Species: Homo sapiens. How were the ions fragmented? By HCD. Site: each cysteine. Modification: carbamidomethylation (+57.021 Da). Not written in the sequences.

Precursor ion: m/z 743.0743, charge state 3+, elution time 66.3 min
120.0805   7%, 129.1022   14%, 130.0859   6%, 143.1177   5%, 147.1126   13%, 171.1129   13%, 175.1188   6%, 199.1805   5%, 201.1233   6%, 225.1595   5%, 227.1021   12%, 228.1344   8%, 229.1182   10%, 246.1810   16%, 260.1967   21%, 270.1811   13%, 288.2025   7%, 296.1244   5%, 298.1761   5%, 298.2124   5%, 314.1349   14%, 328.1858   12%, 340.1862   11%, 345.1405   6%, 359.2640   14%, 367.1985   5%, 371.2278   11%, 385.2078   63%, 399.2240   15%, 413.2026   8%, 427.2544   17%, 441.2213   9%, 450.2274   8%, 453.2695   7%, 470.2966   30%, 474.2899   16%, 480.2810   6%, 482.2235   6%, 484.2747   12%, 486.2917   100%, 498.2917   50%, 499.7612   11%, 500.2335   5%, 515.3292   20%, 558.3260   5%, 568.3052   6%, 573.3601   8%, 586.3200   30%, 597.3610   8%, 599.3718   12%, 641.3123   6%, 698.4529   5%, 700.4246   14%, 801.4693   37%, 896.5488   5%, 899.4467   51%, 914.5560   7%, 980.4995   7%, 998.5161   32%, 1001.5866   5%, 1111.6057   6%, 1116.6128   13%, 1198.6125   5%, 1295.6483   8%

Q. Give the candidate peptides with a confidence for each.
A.
1. KLEGSAPTDVLDSLTTIPELK | near certain, 99%

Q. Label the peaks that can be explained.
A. 129.10 y1-H2O, 130.09 y1-NH3, 147.11 y1, 201.12 int(SL), 225.16 b2-NH3, 227.10 int(PE), 229.12 int(LD), 260.20 y2, 296.12 int(PTD-H2O), 314.13 int(PTD), 328.19 int(DVL), 340.19 int(IPE), 345.14 int(EGSA), 371.23 b3, 413.20 int(PTDV), 441.22 b9-H2O²⁺, 450.23 b9²⁺, 453.27 int(IPEL), 486.29 y4, 499.76 b10²⁺, 558.33 a6, 568.31 b6-H2O, 586.32 b6, 599.37 y5, 641.31 int(PTDVLD), 700.42 y6, 801.47 y7, 896.55 y8-H2O, 899.45 b9, 914.56 y8, 980.50 b10-H2O, 998.52 b10, 1001.59 y9, 1111.61 b11, 1116.61 y10, 1295.65 b13-H2O

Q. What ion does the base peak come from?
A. m/z 486.2917 is labelled y4, which refers to the last 4 residues (PELK), charge 1+.